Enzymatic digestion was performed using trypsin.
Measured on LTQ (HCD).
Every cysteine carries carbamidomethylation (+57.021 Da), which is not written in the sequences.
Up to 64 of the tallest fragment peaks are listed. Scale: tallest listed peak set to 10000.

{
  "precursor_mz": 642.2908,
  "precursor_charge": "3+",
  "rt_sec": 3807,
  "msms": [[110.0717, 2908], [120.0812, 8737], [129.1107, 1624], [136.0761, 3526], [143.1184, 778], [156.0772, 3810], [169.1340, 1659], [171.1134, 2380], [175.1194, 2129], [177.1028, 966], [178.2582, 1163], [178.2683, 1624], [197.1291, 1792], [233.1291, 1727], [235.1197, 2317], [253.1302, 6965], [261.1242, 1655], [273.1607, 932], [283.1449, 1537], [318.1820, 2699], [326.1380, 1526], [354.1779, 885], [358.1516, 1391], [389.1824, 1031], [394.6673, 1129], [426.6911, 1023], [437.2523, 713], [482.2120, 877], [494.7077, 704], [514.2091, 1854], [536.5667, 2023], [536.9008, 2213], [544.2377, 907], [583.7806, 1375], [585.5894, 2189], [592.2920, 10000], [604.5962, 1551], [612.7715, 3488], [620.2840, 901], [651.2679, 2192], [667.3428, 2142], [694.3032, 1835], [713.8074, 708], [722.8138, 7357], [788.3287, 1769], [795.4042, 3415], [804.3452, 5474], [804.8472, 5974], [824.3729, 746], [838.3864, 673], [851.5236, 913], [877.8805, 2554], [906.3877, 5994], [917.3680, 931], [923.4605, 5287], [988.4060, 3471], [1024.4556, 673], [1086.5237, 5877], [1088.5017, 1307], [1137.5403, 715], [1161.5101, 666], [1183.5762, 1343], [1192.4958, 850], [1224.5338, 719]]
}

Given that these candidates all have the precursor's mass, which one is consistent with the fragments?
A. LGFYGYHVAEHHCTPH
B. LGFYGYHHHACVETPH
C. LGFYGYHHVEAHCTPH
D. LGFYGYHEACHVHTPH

A (LGFYGYHVAEHHCTPH). b and y ion matches: 23 for A, 14 for B, 17 for C and 14 for D.

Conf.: secure
Peak annotations:
- immonium F, 120.0812
- y12++, 722.8138
- y2, 253.1302
- y15++, 906.3877
- y13++ M+1, 804.8472
- y13++, 804.3452
- y1, 156.0772
- immonium Y, 136.0761
- y10++, 612.7715
- y8, 988.4060
- immonium H, 110.0717
- b3, 318.1820
- y14++, 877.8805
- b2, 171.1134
- y2-H2O, 235.1197
- y13+++ M+1, 536.9008
- y5, 651.2679
- y14+++, 585.5894
- y13+++, 536.5667
- y4, 514.2091
- y11++, 694.3032
- y6, 788.3287
- y15+++, 604.5962
- y5++, 326.1380
- internal-GYH, 358.1516
- y6++, 394.6673
- y7, 917.3680
- y9++, 544.2377
- y3, 354.1779
- a2, 143.1184
- y10, 1224.5338
- b10, 1137.5403
- y12-H2O++, 713.8074
- y8++, 494.7077
- b7, 838.3864